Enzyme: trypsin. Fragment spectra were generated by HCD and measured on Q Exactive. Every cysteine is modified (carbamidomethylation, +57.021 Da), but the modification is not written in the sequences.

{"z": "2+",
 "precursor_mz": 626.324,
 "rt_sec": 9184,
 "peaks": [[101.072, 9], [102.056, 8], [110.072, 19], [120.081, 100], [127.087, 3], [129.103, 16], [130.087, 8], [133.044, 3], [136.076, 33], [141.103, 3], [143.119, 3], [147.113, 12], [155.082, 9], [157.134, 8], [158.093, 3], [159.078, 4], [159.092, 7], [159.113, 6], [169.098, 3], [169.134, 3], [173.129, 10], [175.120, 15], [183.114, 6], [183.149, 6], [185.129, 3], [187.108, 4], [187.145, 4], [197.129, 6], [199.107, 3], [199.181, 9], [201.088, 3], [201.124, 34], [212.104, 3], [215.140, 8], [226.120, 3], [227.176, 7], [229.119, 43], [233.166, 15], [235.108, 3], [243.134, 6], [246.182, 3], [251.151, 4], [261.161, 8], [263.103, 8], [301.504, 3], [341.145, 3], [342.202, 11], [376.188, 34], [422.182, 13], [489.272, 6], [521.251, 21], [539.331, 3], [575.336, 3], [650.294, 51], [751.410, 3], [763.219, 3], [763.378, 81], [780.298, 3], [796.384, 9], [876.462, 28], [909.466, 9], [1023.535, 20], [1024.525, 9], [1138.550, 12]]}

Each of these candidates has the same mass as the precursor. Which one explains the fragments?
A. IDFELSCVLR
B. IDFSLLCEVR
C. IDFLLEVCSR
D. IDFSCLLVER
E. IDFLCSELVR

Answer: C
Matched b and y ions by option: 6 for A, 6 for B, 11 for C, 6 for D and 8 for E.

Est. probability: 99%
Fragment ions: 120.08 imm. F, 763.38 y6, 650.29 y5, 229.12 b2, 376.19 b3, 201.12 a2, 876.46 y7, 521.25 y4, 1023.54 y8, 175.12 y1, 233.17 int FL-CO, 422.18 y3, 1138.55 y9, 342.20 int LEV, 199.18 int LL-CO, 102.06 imm. E, 261.16 int FL, 215.14 int LE-CO, 263.10 int DF, 227.18 int LL, 243.13 int LE, 489.27 b4, 235.11 int DF-CO, 158.09 y1-NH3, 133.04 imm. C(cam)